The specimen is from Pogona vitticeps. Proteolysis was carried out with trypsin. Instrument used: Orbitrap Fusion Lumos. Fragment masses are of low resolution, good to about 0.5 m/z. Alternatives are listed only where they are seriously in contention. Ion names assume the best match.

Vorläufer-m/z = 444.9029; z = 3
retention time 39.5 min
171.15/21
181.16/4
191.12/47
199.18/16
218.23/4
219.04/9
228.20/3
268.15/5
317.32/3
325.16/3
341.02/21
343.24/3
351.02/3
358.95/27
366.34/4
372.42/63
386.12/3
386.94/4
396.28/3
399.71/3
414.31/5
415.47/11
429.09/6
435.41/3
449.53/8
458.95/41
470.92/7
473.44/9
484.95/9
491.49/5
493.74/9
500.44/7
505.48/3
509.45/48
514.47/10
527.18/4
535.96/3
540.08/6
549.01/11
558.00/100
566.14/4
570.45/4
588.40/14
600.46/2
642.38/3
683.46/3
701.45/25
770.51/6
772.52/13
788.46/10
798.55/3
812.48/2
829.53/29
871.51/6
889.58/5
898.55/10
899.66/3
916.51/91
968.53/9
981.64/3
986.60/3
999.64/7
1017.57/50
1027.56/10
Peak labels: 218.23 (y2 +AK); 317.32 (y3 +V); 473.44 (y4 +R); 588.40 (y5 +D); 701.45 (y6 +I); 772.52 (y7 +A); 386.94 (y7++); 829.53 (y8 +G); 415.47 (y8++); 916.51 (y9 +S); 458.95 (y9++); 1017.57 (y10 +T); 509.45 (y10++); 558.00 (y11++ +P); 372.42 (y11+++); 219.04 (b2 +SM); 570.45 (y5-H2O); 683.46 (y6-H2O); 812.48 (y8-NH3); 898.55 (y9-H2O); 549.01 (y11-H2O++); 191.12 (a2); 899.66 (y9-H2O M+1)
Candidate: SMPTSGAIDRVAK - 99%
PTMs: none | Chemical formula: C55H97N17O19S | Precursor error: +0.1 ppm | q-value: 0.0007 | Protein match: Phosphoglucomutase-1 isoform X2 (PGM1, A0A6J0URR4) | Residues: 338-350 | Taxon: Pogona vitticeps | Order not shown by the fragments: S1-M2, A12-K13